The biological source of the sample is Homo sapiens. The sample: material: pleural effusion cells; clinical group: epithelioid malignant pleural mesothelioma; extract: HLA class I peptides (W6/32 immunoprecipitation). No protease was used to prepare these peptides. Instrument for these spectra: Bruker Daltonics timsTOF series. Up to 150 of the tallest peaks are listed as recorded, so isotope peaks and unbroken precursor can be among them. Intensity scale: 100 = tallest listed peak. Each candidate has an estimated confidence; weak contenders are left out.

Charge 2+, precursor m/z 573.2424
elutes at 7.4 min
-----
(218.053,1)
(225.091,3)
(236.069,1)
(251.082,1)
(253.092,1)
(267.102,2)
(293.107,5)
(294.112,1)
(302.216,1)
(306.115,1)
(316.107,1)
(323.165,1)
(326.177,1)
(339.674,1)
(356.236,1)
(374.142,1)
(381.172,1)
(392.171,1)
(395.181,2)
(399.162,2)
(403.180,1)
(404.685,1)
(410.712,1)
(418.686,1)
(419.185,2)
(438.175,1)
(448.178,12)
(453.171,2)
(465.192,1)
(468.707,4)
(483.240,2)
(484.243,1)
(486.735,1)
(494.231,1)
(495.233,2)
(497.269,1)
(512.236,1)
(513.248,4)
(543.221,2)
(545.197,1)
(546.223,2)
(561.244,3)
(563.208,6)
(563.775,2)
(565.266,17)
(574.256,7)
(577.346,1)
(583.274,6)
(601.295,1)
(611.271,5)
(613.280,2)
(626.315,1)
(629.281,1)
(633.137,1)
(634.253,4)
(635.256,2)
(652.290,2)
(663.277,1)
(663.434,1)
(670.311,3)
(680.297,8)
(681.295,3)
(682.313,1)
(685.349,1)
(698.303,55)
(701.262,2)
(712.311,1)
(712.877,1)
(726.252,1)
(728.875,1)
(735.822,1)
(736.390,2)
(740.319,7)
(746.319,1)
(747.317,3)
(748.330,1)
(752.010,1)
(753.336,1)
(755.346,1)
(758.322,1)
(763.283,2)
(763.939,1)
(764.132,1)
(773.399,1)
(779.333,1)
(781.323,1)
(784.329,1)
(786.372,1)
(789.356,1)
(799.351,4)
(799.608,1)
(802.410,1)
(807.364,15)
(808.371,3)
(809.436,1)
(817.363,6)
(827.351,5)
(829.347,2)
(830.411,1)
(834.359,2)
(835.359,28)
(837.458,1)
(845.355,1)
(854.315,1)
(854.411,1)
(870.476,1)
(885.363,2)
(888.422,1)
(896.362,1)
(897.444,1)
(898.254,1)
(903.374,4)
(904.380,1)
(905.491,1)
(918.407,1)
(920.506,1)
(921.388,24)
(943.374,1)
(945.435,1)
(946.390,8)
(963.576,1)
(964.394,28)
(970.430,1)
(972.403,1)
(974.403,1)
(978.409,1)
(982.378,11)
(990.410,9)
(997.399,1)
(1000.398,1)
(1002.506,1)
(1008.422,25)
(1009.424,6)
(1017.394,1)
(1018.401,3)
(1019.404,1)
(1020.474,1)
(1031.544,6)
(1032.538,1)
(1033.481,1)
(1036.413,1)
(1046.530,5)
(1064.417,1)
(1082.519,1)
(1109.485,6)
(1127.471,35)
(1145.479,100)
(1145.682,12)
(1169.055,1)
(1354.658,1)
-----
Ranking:
1. HSSSLADHEY: 0.99
Modified residues: none | Share of listed intensity explained: 65% | Bond coverage: 9 of 9 | Source protein: Lysine-specific demethylase PHF2 (PHF2, O75151) | Residues: 1017-1026 | Species: Homo sapiens | Precursor neutral mass: 1144.470 Da
Peak annotations:
- b2, 225.091
- int. DH, 253.092
- int. HE, 267.102
- y2-H2O, 293.107
- y2-H2O M+1, 294.112
- b4, 399.162
- y3, 448.178
- int. ADHE, 453.171
- a5, 484.243
- b5-H2O, 494.231
- b5, 512.236
- y4-H2O, 545.197
- y4, 563.208
- b6-H2O, 565.266
- b6, 583.274
- y5, 634.253
- y5 M+1, 635.256
- a7, 670.311
- b7-H2O, 680.297
- b7-H2O M+1, 681.295
- b7, 698.303
- y6, 747.317
- y6 M+1, 748.330
- a8, 807.364
- a8 M+1, 808.371
- b8-H2O, 817.363
- y7, 834.359
- b8, 835.359
- y8-H2O, 903.374
- y8-H2O M+1, 904.380
- y8, 921.388
- b9-H2O, 946.390
- b9, 964.394
- y9-H2O, 990.410
- y9, 1008.422
- y9 M+1, 1009.424
- precursor, 1145.479